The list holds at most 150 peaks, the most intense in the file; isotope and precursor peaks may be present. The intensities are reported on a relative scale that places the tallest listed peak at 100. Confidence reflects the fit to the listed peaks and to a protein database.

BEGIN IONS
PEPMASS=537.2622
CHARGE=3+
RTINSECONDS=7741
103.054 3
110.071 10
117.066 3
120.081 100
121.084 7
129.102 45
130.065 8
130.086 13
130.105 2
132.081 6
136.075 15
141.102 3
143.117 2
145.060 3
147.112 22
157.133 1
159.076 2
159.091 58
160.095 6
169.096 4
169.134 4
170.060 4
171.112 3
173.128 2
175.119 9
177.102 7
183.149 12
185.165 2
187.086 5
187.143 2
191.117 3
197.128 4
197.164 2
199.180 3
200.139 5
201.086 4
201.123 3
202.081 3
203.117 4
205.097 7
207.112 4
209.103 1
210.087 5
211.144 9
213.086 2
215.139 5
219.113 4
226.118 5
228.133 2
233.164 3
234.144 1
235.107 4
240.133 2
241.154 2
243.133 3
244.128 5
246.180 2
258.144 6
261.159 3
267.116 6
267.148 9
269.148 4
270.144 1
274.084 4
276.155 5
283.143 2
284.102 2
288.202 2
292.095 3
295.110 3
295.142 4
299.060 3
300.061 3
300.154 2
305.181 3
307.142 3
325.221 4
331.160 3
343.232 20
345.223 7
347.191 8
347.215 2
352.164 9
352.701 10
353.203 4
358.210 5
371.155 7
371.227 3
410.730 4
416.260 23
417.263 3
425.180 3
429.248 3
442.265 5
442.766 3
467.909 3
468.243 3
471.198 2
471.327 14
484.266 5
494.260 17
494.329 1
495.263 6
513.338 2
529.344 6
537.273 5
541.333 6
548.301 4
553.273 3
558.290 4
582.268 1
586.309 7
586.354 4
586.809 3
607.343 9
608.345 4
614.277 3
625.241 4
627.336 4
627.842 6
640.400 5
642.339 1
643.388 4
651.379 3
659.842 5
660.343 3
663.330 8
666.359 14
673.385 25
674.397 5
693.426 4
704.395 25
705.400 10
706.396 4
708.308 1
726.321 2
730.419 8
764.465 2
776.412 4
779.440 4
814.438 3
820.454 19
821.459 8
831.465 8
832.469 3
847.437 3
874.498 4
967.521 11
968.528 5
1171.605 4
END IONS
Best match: GSM[+15.9949]FGFFFSDKPVK
Certainty: near certain
Modifications: oxidation on M3 | Formula: C77H108N16O20S | Cleavages seen: 11 of 13 | Observed mass: 1608.765 Da
Peak annotations:
- a2, 117.066
- imm. F, 120.081
- imm. F 13C, 121.084
- y1-H2O, 129.102
- y1-NH3, 130.086
- y1-H2O 13C, 130.105
- b2, 145.060
- y1, 147.112
- y2, 246.180
- b3-H2O, 274.084
- b3, 292.095
- y3-H2O, 325.221
- internal SDK, 331.160
- y3, 343.232
- internal FGF, 352.164
- y7²⁺, 410.730
- y4, 471.327
- y8²⁺, 484.266
- y10²⁺, 586.309
- y5, 586.354
- y10²⁺ 13C, 586.809
- b6-H2O, 625.241
- y11²⁺, 659.842
- y11²⁺ 13C, 660.343
- y6, 673.385
- b7-CH4SO, 726.321
- y7, 820.454
- y7 13C, 821.459
- y8, 967.521
- y8 13C, 968.528
- y10, 1171.605
Probably co-isolated: KLEAVVKDPASDWPLFAEK, charge 4, m/z 536.54; its peaks: y2 276.155, y3 347.191, b3 371.227, b4 442.265, y4 494.260, b5 541.333, y5 607.343, b6 640.400, y6 704.395

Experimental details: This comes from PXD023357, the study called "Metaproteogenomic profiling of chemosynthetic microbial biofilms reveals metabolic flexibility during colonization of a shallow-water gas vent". Conditions of this sample: organism: microbial mat metagenome (Epsilon- and Gammaproteobacteria); material: filamentous microbial biofilm; setting: shallow-water marine gas vent, about 3 m depth; extract: total protein, Laemmli buffer and urea, in-gel trypsin digest; method: label-free nanoLC-MS/MS, C18, Q Exactive HF, data-dependent acquisition. The protease used was trypsin.